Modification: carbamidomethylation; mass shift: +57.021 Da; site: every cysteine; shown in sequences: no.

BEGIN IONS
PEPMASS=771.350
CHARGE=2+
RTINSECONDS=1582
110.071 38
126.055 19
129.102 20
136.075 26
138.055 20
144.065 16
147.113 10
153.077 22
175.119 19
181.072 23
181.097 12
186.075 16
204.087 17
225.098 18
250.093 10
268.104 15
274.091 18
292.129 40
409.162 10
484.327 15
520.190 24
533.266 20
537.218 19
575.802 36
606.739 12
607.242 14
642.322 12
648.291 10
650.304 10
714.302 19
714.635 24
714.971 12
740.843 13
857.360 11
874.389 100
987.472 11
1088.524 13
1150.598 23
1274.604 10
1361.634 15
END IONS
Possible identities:
  (carb)-HSWTIPEDGNSQK	0.99
Elemental formula: C65H96N20O24 | Theoretical neutral mass: 1540.6906 Da | Bonds covered: 8 of 12 | From protein: Multimerin-1 (MMRN1, Q13201) | Species: Homo sapiens | Residues whose order the peaks leave open: P6-E7, G9-Q12
Identified fragments:
110.071,H immonium
129.102,y1-H2O
147.113,y1
153.077,a1
181.072,b1
250.093,b2-H2O
268.104,b2
533.266,y5
537.218,b4-H2O
648.291,y6
650.304,b5-H2O
857.360,y8-NH3
874.389,y8
987.472,y9
1088.524,y10
1274.604,y11
1361.634,y12

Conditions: The sample was taken from Homo sapiens. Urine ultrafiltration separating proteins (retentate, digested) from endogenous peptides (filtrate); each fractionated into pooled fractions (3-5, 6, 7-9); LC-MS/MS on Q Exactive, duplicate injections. Experimental condition: material: urine; clinical group: healthy; extract: protein fraction (ultrafiltration retentate, digested); fraction: fraction 3-5; method: LC-MS/MS, Q Exactive. MS2 fragmentation method: HCD.